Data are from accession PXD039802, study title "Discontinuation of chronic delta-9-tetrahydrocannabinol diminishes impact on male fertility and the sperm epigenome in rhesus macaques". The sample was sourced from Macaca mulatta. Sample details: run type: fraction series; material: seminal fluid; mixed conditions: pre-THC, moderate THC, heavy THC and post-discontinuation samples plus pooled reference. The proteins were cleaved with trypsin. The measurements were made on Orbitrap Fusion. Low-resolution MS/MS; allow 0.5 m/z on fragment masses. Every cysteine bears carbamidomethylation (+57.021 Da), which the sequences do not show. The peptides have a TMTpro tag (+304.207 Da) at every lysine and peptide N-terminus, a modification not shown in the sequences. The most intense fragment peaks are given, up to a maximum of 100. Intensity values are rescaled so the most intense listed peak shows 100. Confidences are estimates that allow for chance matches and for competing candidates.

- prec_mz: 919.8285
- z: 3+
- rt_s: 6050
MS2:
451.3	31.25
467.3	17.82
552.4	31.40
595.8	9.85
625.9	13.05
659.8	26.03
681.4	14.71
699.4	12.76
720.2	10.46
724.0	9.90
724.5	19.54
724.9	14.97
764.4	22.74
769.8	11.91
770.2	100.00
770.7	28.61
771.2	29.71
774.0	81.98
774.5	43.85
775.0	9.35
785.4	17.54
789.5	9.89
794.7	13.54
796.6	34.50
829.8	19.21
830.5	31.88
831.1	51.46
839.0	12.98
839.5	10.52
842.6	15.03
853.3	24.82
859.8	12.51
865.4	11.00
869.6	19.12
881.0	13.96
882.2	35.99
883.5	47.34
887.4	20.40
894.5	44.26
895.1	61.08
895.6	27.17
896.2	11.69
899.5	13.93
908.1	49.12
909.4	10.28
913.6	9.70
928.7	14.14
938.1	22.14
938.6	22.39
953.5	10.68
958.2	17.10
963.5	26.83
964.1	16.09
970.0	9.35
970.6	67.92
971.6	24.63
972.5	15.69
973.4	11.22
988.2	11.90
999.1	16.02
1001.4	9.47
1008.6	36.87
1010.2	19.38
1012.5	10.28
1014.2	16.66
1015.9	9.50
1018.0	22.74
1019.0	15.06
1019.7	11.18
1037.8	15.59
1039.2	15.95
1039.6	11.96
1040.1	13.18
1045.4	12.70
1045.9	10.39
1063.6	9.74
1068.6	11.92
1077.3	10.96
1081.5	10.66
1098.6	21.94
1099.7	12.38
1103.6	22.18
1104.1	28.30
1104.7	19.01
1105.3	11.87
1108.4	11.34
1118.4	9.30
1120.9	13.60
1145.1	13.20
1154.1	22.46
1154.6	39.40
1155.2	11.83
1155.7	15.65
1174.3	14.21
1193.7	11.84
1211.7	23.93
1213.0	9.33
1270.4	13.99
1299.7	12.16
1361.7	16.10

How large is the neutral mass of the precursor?
Neutral mass = 3 × (m/z − 1.00728) = 2756.464 Da.

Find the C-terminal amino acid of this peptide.
It is lysine (K).

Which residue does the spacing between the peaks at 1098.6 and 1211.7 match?
Difference 113.1, in line with leucine or isoleucine (L/I) (residue mass 113.1).

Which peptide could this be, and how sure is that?
YALHIGMVEEVLQSSDETK (confidence 99%)

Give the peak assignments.
b11²⁺ at 774.0 | y6 at 970.6 | y5 at 883.5 | b13²⁺ at 894.5 | y4 at 796.6 | b12²⁺ at 830.5 | y2 at 552.4 | y1 at 451.3 | b9²⁺ at 659.8 | y6+i at 971.6 | y8 at 1211.7 | b18²⁺ at 1154.1 | b17²⁺ at 1103.6 | b14²⁺ at 938.1 | y7 at 1098.6 | b10²⁺ at 724.5 | b16²⁺ at 1039.2 | y3 at 681.4 | y14²⁺ at 928.7 | y7+i at 1099.7 | y8-H2O at 1193.7 | y5-H2O at 865.4 | y6-NH3 at 953.5 | y7-NH3 at 1081.5 | b4 at 789.5

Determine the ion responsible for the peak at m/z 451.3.
You are looking at y1 at m/z 451.3, which corresponds to the last residue (K), charge 1+.